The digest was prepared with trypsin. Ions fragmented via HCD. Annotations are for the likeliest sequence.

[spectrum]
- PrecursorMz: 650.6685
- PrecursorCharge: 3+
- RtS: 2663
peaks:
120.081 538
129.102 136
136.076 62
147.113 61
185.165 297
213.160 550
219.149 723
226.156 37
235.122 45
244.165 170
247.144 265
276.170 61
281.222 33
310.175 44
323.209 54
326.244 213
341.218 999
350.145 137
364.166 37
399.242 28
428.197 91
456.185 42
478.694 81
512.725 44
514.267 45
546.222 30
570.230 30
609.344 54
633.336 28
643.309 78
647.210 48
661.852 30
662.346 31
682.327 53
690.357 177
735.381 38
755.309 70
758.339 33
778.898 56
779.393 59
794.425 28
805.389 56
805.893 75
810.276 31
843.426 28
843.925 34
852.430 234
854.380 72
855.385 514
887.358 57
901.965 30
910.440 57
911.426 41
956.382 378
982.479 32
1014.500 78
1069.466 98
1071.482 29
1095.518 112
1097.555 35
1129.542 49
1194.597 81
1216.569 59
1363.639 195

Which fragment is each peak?
mz,ion
147.113,y1
244.165,y2
341.218,y3
690.357,y6
910.440,y8
1095.518,y10
1194.597,y11
661.852,y12^2+
735.381,y13^2+
778.898,y14^2+
852.430,y15^2+
901.965,y16^2+
247.144,b2
805.389,b14^2+
129.102,y1-H2O
226.156,y2-H2O
323.209,y3-H2O
843.426,y15-H2O^2+
219.149,a2
276.170,FK internal
350.145,PHD internal
120.081,F immonium
136.076,Y immonium
779.393,y14^2+ iso1
805.893,b14^2+ iso1
843.925,y15-H2O^2+ iso1

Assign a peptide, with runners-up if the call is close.
FVFSFKVGQGYPHDPPK
ID confidence: 99%

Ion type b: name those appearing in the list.
b2 and b14.

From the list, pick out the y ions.
y1, y2, y3, y6, y8, y10, y11, y12, y13, y14, y15 and y16.

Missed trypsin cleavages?
1 altogether: after K6.